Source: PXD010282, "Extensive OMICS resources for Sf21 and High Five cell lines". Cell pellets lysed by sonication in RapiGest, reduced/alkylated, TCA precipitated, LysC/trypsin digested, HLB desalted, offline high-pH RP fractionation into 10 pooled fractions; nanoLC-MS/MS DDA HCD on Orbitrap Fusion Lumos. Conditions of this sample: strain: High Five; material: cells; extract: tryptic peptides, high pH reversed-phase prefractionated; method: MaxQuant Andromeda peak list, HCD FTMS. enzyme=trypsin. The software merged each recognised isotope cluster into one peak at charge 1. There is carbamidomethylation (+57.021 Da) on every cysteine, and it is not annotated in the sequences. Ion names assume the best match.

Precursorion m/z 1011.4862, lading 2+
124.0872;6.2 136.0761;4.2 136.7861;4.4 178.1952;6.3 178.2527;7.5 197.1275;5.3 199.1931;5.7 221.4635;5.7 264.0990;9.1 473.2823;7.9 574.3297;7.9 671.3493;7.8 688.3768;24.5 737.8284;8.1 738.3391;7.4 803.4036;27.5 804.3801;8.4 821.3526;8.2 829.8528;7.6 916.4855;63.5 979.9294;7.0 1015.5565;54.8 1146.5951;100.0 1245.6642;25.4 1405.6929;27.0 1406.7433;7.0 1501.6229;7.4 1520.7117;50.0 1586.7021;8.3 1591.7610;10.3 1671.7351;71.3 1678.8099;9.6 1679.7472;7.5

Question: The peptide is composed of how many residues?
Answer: It contains 18 residues.

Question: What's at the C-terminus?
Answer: Arginine, R.

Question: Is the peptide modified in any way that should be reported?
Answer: No, nothing to report.

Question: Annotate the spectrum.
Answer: b2-H2O 197.13; y4 473.28; y5 574.33; y6-NH3 671.35; y6 688.38; y7 803.40; y8 916.49; y9 1015.56; y10 1146.60; y11 1245.66; y12 1405.69; y13 1520.71; y14 1591.76; y15 1678.81

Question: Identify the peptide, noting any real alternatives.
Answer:
1. LTESADCVMVLDNTALNR	confident, 99%

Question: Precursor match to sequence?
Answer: The expected m/z is 1011.4852, making the error +1.0 ppm.

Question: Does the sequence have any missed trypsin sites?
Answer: No site was missed.

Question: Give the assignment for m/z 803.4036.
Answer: What appears at m/z 803.4036 is y7, namely the last 7 residues (DNTALNR), charge 1+.

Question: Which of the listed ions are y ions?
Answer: y4, y5, y6, y7, y8, y9, y10, y11, y12, y13, y14 and y15.